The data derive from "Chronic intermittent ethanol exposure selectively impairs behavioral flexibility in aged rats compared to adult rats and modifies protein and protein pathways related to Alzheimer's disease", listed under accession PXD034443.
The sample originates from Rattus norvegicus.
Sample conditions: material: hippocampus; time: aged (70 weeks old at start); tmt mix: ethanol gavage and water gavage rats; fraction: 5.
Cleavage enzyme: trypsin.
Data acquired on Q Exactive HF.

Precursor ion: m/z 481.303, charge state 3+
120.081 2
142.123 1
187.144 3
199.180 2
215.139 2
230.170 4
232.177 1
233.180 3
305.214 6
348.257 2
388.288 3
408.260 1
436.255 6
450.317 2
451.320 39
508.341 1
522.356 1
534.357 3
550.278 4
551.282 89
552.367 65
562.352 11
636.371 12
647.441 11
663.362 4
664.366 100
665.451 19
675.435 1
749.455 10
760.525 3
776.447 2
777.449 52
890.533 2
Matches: {"(tmtpro)-MDLLLTK(tmtpro)": "very strong, 99%"}
PTMs: a TMTpro tag on the N-terminus and a TMTpro tag on K7 | Theoretical neutral mass: 1440.8871 Da | Matched intensity: 90% | Order not shown by the fragments: none
Fragment annotation: 451.320 (y1); 552.367 (y2); 665.451 (y3); 436.255 (b1); 551.282 (b2); 664.366 (b3); 777.449 (b4); 890.533 (b5); 534.357 (y2-H2O); 647.441 (y3-H2O); 760.525 (y4-H2O); 408.260 (a1); 636.371 (a3); 749.455 (a4); 187.144 (internal LT-CO); 215.139 (internal LT); 305.214 (cleaved tag)